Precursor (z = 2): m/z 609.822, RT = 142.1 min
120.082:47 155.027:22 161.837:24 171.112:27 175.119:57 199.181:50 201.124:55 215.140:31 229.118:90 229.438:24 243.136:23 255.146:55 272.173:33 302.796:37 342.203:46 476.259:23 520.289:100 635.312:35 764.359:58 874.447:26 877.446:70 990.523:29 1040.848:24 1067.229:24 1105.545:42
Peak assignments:
m/z 175.119: y1 +R
m/z 272.173: y2 +P
m/z 520.289: y4 +FT
m/z 635.312: y5 +D
m/z 764.359: y6 +E
m/z 877.446: y7 +L
m/z 990.523: y8 +L
m/z 1105.545: y9 +D
m/z 229.118: b2 +ID
m/z 342.203: b3 +L
m/z 255.146: y2-17
m/z 201.124: a2
m/z 215.140: int LE-28
m/z 243.136: int LE
m/z 120.082: imm F
Peptide: IDLLEDFTPR
Confidence: secure
Alternative assignments: none found
PTMs: none; Cleavages seen: 8 of 9; Taxon: Proteus mirabilis; Measured neutral mass: 1217.629 Da; Stretches of unproven order: F7-T8

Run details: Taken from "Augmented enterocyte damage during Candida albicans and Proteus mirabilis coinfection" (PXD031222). Species in the dataset: Candida albicans and Proteus mirabilis HI4320. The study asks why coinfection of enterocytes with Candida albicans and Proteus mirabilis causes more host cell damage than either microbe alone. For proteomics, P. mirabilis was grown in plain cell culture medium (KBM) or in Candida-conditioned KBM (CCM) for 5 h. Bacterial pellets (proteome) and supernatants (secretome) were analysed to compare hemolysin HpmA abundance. Recorded for this sample: strain: HI4320; medium: KBM cell culture medium; treatment: none (unconditioned medium); time: 5 h. Proteolytic enzyme: trypsin. The instrument in this experiment was Q Exactive HF.